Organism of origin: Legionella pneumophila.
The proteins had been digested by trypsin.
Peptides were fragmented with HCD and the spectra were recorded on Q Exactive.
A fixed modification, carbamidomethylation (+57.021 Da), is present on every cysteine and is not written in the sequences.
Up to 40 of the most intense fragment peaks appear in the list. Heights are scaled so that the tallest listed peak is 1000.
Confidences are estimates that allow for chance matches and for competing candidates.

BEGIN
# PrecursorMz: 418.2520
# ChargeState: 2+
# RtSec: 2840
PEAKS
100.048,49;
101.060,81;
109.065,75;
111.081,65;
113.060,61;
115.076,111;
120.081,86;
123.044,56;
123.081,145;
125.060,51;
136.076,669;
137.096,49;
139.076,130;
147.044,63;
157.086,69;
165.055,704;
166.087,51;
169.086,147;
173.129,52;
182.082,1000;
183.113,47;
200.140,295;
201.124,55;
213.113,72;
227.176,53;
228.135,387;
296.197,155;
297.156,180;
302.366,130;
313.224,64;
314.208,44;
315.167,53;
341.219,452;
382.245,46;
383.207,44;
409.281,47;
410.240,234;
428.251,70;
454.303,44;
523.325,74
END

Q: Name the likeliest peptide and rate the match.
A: NLILSIY
Match confidence: 95%

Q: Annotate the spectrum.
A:
182.08: y1
228.14: b2
341.22: b3
454.30: b4
523.33: b5-H2O
200.14: a2
313.22: a3
173.13: internal-LS-CO
183.11: internal-LS-H2O
201.12: internal-LS
227.18: internal-LI
296.20: internal-ILS-H2O
314.21: internal-ILS
136.08: imm(Y)